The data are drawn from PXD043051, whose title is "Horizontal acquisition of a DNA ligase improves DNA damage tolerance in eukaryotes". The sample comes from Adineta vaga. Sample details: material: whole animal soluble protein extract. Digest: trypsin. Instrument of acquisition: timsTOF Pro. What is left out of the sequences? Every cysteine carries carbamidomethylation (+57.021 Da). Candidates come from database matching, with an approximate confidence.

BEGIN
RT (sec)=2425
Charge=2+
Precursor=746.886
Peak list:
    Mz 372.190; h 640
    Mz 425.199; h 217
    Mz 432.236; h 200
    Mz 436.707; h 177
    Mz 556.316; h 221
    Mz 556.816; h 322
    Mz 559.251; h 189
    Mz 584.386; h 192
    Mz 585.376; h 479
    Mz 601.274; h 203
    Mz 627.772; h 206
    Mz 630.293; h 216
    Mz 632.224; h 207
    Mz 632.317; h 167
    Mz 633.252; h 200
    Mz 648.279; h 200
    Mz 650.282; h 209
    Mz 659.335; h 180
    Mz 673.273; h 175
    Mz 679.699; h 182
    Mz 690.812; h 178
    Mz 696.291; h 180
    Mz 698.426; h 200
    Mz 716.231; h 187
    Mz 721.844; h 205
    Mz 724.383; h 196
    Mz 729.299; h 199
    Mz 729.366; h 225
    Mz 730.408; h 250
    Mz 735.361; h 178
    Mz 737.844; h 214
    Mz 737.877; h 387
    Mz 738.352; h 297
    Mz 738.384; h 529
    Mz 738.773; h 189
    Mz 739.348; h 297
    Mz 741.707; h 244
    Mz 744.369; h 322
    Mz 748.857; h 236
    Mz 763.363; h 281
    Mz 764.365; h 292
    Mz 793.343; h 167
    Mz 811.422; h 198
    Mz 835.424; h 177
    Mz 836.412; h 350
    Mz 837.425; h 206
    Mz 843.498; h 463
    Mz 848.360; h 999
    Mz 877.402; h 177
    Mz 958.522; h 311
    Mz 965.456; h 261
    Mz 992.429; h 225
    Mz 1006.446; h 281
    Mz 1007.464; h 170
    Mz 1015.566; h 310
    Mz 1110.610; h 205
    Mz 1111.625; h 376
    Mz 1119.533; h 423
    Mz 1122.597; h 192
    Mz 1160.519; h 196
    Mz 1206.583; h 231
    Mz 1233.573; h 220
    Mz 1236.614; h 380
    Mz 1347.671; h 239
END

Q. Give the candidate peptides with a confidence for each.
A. KQDYDINELNIK, high, 99%

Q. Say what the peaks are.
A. b3 (372.190), parent-NH3++ (738.384), y7 (843.498), b9 (1119.533), parent-H2O++ (737.877), y10 (1236.614), y8 (958.522), b6 (763.363), b8 (1006.446), y6 (730.408), b10 (1233.573), b5 (650.282), b5-NH3 (633.252), b7 (877.402)

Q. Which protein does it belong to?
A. Troponin I (XAT740_LOCUS34849, A0A815LSP3, Adineta ricciae), residues 133 to 144; it is shared, with other genes numbering 4.

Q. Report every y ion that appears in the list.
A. y6, y7, y8 and y10.